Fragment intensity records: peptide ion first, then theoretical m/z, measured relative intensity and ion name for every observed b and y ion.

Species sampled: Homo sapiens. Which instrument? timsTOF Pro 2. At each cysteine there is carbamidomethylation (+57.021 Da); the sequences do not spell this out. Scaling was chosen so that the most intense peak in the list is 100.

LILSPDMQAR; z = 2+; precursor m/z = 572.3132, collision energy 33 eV
227.175   23 <b(2)>,
246.156   20 <y(2)>,
340.259   42 <b(3)>,
374.215   11 <y(3)>,
427.292   26 <b(4)>,
505.255   35 <y(4)>,
524.344   22 <b(5)>,
620.282   16 <y(5)>,
717.335   41 <y(6)>,
770.412   17 <b(7)>,
804.367   56 <y(7)>,
898.470   17 <b(8)>,
917.451   100 <y(8)>,
1030.535   16 <y(9)>

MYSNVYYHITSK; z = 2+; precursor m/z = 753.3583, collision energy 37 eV
234.145   55 <y(2)>,
295.111   54 <b(2)>,
335.193   74 <y(3)>,
382.143   53 <b(3)>,
448.277   35 <y(4)>,
496.186   32 <b(4)>,
585.336   60 <y(5)>,
595.254   100 <b(5)>,
748.399   45 <y(6)>,
911.462   54 <y(7)>,
1010.531   5 <y(8)>,
1058.440   40 <b(8)>,
1124.573   28 <y(9)>,
1171.524   33 <b(9)>,
1211.605   21 <y(10)>,
1272.572   30 <b(10)>,
1374.669   47 <y(11)>

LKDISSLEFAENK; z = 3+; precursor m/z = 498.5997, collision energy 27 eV
231.121   78 <y(4)++>,
261.156   42 <y(2)>,
390.198   60 <y(3)>,
425.719   38 <y(7)++>,
461.235   100 <y(4)>,
470.297   53 <b(4)>,
517.282   48 <b(9)++>,
569.293   54 <y(10)++>,
608.304   64 <y(5)>,
644.361   69 <b(6)>,
690.854   57 <y(12)++>,
737.346   45 <y(6)>,
757.445   50 <b(7)>,
850.430   27 <y(7)>,
886.488   48 <b(8)>

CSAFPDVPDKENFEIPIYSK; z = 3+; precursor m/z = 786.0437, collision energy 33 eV
234.145   62 <y(2)>,
319.107   39 <b(3)>,
397.208   51 <y(3)>,
466.175   37 <b(4)>,
555.795   47 <y(9)++>,
563.228   39 <b(5)>,
607.345   76 <y(5)>,
623.774   8 <b(11)++>,
678.255   50 <b(6)>,
720.429   100 <y(6)>,
754.330   62 <b(13)++>,
777.324   49 <b(7)>,
790.404   47 <y(13)++>,
839.938   41 <y(14)++>,
849.472   80 <y(7)>,
897.451   35 <y(15)++>,
945.978   31 <y(16)++>,
996.540   33 <y(8)>,
1019.512   58 <y(17)++>,
1055.031   30 <y(18)++>,
1098.547   31 <y(19)++>,
1117.498   18 <b(10)>

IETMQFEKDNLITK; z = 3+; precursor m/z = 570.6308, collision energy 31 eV
504.247   77 <b(8)++>,
554.306   82 <y(9)++>,
588.372   45 <y(5)>,
618.782   47 <b(10)++>,
683.855   98 <y(11)++>,
703.398   94 <y(6)>,
734.379   100 <y(12)++>,
750.349   33 <b(6)>,
798.901   65 <y(13)++>,
831.493   13 <y(7)>,
960.536   40 <y(8)>,
1107.604   21 <y(9)>,
1235.663   30 <y(10)>

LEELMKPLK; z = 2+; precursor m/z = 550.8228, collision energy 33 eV
243.134   41 <b(2)>,
260.197   31 <y(2)>,
357.250   29 <y(3)>,
372.177   64 <b(3)>,
485.345   45 <y(4)>,
616.301   17 <b(5)>,
616.385   100 <y(5)>,
729.469   16 <y(6)>,
841.449   33 <b(7)>,
858.512   46 <y(7)>,
954.533   23 <b(8)>,
987.554   30 <y(8)>

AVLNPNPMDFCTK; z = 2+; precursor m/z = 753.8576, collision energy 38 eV
284.197   100 <b(3)>,
398.240   69 <b(4)>,
555.260   82 <y(4)>,
609.336   47 <b(6)>,
670.286   83 <y(5)>,
801.327   98 <y(6)>,
898.380   72 <y(7)>,
1012.423   62 <y(8)>,
1109.475   72 <y(9)>,
1223.518   36 <y(10)>